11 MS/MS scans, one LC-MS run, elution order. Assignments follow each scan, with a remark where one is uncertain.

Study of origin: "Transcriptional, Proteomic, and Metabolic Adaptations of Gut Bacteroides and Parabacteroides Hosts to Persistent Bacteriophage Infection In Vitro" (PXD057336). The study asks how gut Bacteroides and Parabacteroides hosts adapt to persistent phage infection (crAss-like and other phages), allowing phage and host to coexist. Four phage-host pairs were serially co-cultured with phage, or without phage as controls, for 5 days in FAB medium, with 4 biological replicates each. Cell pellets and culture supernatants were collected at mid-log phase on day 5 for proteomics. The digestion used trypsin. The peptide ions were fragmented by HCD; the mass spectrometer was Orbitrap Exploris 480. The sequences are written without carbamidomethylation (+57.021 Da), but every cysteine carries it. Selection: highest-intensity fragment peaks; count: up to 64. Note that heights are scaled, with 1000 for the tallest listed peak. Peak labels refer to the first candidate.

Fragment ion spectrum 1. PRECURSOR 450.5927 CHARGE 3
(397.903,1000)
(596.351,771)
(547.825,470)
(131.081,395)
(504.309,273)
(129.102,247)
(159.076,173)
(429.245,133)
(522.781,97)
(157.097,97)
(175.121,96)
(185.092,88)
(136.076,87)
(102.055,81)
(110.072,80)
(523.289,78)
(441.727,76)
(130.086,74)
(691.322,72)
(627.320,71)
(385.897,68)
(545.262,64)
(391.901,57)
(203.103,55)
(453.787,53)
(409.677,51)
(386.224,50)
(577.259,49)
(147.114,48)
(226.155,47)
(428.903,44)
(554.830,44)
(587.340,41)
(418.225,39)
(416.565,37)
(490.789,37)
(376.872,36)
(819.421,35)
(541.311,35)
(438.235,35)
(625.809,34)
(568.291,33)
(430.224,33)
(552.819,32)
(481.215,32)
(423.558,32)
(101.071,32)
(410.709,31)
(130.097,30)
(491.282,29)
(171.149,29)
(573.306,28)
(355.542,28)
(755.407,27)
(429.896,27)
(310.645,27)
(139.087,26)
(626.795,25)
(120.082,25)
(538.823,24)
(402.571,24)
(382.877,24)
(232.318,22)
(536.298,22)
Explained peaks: nothing assigned
Interpretation: unassigned

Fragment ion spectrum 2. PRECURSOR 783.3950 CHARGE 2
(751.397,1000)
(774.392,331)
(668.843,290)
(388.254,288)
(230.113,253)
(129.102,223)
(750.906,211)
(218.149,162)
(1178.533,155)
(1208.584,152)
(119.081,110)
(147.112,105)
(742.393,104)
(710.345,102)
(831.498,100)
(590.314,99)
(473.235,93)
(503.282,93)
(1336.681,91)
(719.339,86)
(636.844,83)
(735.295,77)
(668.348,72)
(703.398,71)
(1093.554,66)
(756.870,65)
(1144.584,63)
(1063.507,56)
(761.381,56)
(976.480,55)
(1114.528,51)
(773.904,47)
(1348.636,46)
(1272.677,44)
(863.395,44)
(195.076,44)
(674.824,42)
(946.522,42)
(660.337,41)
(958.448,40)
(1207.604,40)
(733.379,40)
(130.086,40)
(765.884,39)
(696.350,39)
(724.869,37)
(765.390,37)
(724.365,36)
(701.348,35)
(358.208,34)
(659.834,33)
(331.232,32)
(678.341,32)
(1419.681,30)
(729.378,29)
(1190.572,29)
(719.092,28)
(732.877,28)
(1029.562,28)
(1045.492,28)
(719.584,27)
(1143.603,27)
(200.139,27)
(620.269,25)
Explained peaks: nothing assigned
Interpretation: no confident match
Seems to contain ions of: TQKDM[Oxidation]DKLSNGLAK, 2+, precursor 782.90. Ions: y1 147.11, y2 218.15, b2 230.11, y3 331.23, b3 358.21, y4 388.25, b4 473.24, b5 620.27, b6 735.30, b7 863.40, b8 976.48, b9 1063.51, y11 1207.60

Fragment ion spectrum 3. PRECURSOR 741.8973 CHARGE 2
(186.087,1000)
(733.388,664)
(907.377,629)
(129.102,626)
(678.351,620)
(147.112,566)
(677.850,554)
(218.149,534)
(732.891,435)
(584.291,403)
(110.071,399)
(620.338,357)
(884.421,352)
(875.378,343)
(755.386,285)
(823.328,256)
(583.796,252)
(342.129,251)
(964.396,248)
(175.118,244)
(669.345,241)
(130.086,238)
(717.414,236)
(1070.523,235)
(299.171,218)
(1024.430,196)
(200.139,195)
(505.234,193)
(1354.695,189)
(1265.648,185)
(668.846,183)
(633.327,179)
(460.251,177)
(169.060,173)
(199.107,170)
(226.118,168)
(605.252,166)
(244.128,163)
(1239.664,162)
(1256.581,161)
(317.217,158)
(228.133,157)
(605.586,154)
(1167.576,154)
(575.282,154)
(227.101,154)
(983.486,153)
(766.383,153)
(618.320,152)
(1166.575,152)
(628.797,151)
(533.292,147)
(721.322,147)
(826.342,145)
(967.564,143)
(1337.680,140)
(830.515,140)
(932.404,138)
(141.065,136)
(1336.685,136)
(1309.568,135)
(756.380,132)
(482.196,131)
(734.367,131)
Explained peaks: nothing assigned
Interpretation: none found

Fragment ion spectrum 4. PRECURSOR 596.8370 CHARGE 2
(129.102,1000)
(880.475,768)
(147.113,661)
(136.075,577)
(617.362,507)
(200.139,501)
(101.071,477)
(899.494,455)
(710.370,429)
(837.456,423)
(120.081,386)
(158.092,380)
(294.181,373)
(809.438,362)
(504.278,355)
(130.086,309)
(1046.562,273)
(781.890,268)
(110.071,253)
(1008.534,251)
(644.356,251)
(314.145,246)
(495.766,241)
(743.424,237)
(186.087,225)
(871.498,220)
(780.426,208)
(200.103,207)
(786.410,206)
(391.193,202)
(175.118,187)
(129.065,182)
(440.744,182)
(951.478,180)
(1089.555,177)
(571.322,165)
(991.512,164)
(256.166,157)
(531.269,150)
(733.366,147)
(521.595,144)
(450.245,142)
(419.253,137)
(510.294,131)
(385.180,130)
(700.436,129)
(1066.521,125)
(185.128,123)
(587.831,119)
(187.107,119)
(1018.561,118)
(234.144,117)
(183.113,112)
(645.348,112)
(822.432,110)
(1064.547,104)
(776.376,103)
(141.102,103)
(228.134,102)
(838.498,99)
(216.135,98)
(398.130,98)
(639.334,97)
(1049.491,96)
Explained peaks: {"147.11": "y1", "294.18": "y2", "187.11": "b2", "571.32": "b5", "786.41": "b7", "899.49": "b8", "450.25": "b8^2", "1046.56": "b9", "129.10": "y1-H2O", "130.09": "y1-NH3", "871.50": "a8", "1018.56": "a9", "587.83": "prec-H2O^2", "101.07": "Q immonium", "120.08": "F immonium"}
Interpretation: VSDRLQSIFK
Estimated probability: 0.75
Apparently also in the isolation window: NAQAVAEYLSK, 2+, precursor 597.31. Ions: b2 186.09, y2 234.14, b3 314.15, b4 385.18, y4 510.29, y5 639.33, y6 710.37, y7 809.44, y8 880.48, y9 1008.53

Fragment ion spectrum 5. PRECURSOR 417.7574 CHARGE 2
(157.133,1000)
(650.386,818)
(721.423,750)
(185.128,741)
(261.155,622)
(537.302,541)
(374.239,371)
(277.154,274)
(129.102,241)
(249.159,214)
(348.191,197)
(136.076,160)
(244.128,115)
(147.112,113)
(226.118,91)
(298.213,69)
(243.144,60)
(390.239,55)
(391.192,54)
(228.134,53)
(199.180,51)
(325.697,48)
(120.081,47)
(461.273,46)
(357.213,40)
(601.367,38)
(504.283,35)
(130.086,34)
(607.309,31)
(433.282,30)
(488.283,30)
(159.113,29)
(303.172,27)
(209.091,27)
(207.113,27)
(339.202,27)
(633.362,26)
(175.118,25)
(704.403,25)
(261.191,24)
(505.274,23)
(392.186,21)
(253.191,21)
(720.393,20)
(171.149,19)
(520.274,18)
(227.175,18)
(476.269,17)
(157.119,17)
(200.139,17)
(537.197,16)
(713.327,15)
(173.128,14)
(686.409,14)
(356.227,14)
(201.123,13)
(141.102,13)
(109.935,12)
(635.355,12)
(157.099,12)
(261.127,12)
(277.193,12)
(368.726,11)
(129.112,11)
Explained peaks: {"147.11": "y1", "261.16": "y2", "374.24": "y3", "537.30": "y4", "650.39": "y5", "325.70": "y5^2", "721.42": "y6", "185.13": "b2", "298.21": "b3", "461.27": "b4", "129.10": "y1-H2O", "130.09": "y1-NH3", "243.14": "y2-H2O", "244.13": "y2-NH3", "356.23": "y3-H2O", "357.21": "y3-NH3", "520.27": "y4-NH3", "633.36": "y5-NH3", "704.40": "y6-NH3", "157.13": "a2", "433.28": "a4", "200.14": "internal-IN-CO", "228.13": "internal-IN", "249.16": "internal-LY-CO", "277.15": "internal-LY", "348.19": "internal-ALY", "390.24": "internal-LYI", "504.28": "internal-LYIN", "136.08": "Y immonium"}
Interpretation: LALYINK
Estimated probability: 0.90
PTMs: none | Precursor error: -1.0 ppm | Share of listed intensity explained: 89%

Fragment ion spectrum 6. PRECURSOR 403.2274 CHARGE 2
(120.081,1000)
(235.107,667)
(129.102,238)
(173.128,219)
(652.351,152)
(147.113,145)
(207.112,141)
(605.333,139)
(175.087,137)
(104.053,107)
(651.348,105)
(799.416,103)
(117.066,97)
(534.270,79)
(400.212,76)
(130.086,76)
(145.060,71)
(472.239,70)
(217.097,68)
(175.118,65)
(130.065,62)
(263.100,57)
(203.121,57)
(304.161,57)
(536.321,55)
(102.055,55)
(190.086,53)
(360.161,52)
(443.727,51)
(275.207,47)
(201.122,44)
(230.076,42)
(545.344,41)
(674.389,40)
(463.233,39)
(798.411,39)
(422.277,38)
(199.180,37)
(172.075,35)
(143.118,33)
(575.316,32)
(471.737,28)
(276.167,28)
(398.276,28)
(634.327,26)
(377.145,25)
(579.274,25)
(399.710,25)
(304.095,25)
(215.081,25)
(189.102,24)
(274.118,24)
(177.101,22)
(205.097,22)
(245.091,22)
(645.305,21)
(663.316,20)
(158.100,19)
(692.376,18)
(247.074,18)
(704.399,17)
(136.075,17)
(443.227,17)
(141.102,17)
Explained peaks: nothing assigned
Interpretation: unknown

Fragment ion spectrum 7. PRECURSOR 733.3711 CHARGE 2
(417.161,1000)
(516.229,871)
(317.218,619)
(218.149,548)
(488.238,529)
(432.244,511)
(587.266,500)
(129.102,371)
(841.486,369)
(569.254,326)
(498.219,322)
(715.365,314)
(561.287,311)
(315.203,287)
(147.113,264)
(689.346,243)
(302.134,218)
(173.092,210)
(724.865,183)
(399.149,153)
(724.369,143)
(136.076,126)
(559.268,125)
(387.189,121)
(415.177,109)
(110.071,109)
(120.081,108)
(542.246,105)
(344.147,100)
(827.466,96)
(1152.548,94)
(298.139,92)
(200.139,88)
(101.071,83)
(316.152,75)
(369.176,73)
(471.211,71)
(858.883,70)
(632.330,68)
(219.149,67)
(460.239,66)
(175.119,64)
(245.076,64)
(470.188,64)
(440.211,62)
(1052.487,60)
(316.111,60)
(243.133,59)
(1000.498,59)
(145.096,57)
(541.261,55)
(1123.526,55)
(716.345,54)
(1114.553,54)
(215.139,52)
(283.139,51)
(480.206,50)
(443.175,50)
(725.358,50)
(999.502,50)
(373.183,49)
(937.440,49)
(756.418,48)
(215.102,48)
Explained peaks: nothing assigned
Interpretation: no reliable match

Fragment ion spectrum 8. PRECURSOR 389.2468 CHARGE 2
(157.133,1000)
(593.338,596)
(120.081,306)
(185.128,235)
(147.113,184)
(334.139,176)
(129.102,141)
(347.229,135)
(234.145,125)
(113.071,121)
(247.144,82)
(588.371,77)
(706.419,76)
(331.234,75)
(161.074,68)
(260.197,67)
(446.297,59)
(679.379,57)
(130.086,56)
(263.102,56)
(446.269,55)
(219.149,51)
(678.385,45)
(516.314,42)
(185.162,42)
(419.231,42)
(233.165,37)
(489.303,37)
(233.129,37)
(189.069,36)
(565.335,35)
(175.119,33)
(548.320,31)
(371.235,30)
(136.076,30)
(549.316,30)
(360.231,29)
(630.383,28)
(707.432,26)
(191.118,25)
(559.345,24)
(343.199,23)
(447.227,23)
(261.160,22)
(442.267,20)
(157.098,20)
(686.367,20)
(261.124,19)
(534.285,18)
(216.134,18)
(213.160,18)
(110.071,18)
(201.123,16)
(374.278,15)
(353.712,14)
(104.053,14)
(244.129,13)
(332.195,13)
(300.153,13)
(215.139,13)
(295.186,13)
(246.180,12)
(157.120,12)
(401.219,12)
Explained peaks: nothing assigned
Interpretation: not identified

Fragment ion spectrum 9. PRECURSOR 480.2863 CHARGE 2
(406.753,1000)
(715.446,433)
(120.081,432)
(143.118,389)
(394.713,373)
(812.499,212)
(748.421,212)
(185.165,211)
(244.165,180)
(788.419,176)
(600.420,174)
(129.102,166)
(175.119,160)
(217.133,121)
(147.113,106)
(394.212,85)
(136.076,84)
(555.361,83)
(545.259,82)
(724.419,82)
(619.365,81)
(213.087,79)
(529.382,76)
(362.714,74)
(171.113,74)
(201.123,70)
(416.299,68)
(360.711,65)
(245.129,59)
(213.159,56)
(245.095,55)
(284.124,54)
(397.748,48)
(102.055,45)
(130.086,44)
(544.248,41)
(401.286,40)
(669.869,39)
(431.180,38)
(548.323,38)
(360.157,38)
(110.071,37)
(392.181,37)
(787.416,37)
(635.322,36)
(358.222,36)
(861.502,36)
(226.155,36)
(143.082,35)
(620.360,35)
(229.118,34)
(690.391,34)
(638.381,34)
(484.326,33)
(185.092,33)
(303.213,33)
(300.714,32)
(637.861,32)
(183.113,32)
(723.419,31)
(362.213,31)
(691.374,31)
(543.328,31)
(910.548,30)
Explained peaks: nothing assigned
Interpretation: not identified

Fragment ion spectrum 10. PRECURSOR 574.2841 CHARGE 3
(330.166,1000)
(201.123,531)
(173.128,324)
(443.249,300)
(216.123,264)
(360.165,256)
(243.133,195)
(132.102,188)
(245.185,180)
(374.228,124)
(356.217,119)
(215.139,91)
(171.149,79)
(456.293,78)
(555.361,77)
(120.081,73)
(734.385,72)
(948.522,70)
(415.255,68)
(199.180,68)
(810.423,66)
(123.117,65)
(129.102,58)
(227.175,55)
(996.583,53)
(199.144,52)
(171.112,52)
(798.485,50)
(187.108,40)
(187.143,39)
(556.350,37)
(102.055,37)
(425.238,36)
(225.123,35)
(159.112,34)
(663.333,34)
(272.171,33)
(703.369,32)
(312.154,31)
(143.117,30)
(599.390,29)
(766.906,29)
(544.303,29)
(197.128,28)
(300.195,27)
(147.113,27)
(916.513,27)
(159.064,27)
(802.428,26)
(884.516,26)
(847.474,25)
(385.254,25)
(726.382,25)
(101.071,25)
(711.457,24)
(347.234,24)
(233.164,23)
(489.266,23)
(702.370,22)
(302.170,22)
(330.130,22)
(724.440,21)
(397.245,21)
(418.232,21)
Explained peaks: nothing assigned
Interpretation: not identified
Seems to contain ions of: ILAGLQQPTSGVVAIPR, 3+, precursor 574.01. Ions: b2 227.18, y2 272.17, y3 385.25, y4 456.29, y5 555.36, b7 724.44, y8 798.49, y10 996.58

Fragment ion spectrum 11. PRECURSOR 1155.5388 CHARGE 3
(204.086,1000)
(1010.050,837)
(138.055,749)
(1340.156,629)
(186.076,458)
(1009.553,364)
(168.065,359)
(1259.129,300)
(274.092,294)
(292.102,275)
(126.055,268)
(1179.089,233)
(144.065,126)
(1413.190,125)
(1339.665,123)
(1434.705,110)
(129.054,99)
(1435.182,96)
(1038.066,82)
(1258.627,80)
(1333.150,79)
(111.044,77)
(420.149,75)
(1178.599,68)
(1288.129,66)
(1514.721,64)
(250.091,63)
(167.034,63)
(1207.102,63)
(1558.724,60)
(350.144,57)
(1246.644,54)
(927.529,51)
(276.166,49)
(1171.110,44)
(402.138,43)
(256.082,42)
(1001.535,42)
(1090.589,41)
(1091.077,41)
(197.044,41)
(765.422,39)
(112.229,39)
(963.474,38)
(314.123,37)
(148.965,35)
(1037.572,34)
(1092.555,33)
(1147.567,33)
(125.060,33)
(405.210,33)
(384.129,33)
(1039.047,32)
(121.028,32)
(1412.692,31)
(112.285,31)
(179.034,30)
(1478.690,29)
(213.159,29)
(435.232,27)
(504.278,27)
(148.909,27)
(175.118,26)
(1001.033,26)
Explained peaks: nothing assigned
Interpretation: not identified